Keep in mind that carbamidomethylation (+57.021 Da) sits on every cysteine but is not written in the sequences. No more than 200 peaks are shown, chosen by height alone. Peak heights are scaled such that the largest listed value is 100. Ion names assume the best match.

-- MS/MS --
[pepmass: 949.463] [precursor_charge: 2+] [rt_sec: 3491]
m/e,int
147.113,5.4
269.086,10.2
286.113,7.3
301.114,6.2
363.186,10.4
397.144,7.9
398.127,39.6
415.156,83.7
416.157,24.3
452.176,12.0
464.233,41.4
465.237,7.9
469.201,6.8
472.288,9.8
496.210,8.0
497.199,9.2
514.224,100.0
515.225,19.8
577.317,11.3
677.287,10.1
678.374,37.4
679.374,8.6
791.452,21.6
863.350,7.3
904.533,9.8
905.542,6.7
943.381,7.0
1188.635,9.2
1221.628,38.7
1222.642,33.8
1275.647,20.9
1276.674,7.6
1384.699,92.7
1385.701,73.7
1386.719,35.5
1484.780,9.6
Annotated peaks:
  147.113 y1+
  363.186 y3+
  464.233 y4+
  577.317 y5+
  791.452 y7+
  904.533 y8+
  1221.628 y11+
  1384.699 y12+
  301.114 b3+
  415.156 b4+
  514.224 b5+
  677.287 b6+
  863.350 b8+
  397.144 b4-H2O+
  398.127 b4-NH3+
  496.210 b5-H2O+
  497.199 b5-NH3+
  286.113 int(GNN)
  416.157 b4+ isotope
  465.237 y4+ isotope
  515.225 b5+ isotope
  905.542 y8+ isotope
  1385.701 y12+ isotope
Suggested sequence: [Acetyl]-SGNNVYGEMLLTITSEK
Confidence in the match: very high
Mods: acetylation on the N-terminus
Chemical formula: C81H132N20O30S
Calculated monoisotopic mass: 1896.9139 Da
Bonds covered: 11 of 16
Protein match: Phosphatidylinositol-3-phosphatase SAC1 (NEZAVI_LOCUS3756, A0A9P0EAR4)
Organism: Nezara viridula
Neutral mass: 1896.911 Da

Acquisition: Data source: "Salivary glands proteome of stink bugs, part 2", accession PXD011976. Source species: Nezara viridula. Conditions of this sample: material: salivary glands; sex and stage: mature female; extract: soluble protein extract, trypsin digest. Digestion protease: trypsin. Analysis was carried out on Q Exactive Plus.